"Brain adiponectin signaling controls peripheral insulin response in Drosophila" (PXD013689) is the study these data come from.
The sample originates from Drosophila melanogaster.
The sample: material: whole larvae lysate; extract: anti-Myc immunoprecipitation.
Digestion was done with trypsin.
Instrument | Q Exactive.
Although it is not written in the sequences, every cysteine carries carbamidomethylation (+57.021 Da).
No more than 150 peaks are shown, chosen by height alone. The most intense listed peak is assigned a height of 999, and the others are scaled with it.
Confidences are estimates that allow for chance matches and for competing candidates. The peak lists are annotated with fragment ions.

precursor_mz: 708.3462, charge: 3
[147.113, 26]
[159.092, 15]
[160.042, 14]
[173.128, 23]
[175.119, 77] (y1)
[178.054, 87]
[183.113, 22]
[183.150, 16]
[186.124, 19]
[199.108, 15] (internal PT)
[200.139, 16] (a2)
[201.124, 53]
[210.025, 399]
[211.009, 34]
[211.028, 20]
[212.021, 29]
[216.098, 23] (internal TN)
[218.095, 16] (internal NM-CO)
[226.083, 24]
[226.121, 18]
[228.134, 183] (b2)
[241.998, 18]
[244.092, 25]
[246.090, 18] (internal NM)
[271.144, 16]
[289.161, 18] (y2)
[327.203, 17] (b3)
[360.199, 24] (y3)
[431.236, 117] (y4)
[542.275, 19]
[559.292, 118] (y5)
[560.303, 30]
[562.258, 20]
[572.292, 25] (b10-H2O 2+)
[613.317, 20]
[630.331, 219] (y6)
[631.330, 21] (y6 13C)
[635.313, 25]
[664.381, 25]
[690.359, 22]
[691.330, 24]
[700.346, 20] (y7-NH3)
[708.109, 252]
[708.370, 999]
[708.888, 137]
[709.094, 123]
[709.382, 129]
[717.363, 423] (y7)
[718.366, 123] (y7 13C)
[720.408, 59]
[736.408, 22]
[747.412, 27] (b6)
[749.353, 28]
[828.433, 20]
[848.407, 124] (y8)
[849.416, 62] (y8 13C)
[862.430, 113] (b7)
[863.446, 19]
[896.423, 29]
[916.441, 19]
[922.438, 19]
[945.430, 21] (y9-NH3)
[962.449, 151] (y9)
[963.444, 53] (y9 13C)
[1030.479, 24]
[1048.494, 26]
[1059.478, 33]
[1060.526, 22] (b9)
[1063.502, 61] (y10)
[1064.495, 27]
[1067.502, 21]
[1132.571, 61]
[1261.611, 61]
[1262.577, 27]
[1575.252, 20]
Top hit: INVEKYDPTTNMSAQAANR
Match confidence: high, 99%
Lower-ranked matches: none in contention
Modifications: none | Molecular formula: C88H143N27O32S | Error: +2.6 ppm | Share of listed intensity explained: 40% | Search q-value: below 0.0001 | Source protein: Serine/threonine-protein kinase RIO1 (RIOK1, Q9VTL5) | Protein's organism: Drosophila melanogaster | Observed mass: 2122.017 Da | Order taken from the database: I1-N2, E4-Y6, P8-T9